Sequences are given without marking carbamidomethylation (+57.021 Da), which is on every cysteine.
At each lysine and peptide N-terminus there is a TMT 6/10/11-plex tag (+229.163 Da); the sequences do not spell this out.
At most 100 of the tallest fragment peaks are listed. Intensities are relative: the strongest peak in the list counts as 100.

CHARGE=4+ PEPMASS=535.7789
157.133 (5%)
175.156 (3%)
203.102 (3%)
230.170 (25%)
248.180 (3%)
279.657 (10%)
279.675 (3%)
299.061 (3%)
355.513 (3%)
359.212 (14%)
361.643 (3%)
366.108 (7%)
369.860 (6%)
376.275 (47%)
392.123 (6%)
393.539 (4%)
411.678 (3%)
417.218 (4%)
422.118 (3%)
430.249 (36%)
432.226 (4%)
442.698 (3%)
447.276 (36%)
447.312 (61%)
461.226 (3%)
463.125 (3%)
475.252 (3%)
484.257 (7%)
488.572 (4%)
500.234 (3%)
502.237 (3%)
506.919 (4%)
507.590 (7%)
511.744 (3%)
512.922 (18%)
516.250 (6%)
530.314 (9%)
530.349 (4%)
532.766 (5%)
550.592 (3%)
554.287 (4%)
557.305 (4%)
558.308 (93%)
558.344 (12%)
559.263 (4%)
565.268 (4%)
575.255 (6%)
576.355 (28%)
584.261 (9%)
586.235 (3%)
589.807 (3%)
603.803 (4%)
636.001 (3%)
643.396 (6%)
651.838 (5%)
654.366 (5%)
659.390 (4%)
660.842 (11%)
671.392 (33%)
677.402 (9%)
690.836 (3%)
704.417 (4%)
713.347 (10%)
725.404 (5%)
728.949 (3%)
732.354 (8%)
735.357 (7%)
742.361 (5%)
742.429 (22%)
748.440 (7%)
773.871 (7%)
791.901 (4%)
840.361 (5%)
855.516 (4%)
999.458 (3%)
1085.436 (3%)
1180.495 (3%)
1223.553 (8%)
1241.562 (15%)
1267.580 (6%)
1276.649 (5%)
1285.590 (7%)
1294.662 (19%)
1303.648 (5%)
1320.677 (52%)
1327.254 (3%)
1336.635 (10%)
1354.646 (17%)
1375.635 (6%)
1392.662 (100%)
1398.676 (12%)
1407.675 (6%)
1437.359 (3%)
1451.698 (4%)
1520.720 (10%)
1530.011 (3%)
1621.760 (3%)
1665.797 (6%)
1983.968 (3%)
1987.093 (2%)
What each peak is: 376.28 -> y1; 447.31 -> y2; 576.36 -> y3; 677.40 -> y4; 748.44 -> y5; 1285.59 -> y11; 1398.68 -> y12; 735.36 -> y13++; 791.90 -> y14++; 359.21 -> b1; 430.25 -> b2; 558.31 -> b3; 671.39 -> b4; 742.43 -> b5; 855.52 -> b6; 1392.66 -> b12; 558.34 -> y3-H2O; 279.68 -> y3-H2O++; 659.39 -> y4-H2O; 442.70 -> y6-NH3++; 1267.58 -> y11-H2O; 690.84 -> y12-H2O++; 1451.70 -> y13-H2O; 654.37 -> b4-NH3; 725.40 -> b5-NH3; 1375.64 -> b12-NH3; 530.31 -> a3; 643.40 -> a4; 230.17 -> cleaved tag
Putative peptide: EAQLALGNAAADATEAK, carrying a calcium ion in place of two protons (+37.947 Da) at an undetermined site
Conf.: probable, 90%
Protein: Laminin subunit gamma-1 (Lamc1, P02468); Position in protein: 1405-1421; Protein's organism: Mus musculus

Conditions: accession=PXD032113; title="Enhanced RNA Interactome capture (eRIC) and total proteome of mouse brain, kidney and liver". Sample source (organism): Mus musculus. Recorded for this sample: strain: C57BL/6J; genotype: wild type. Proteolysis was carried out with trypsin. Run on Orbitrap Fusion Lumos.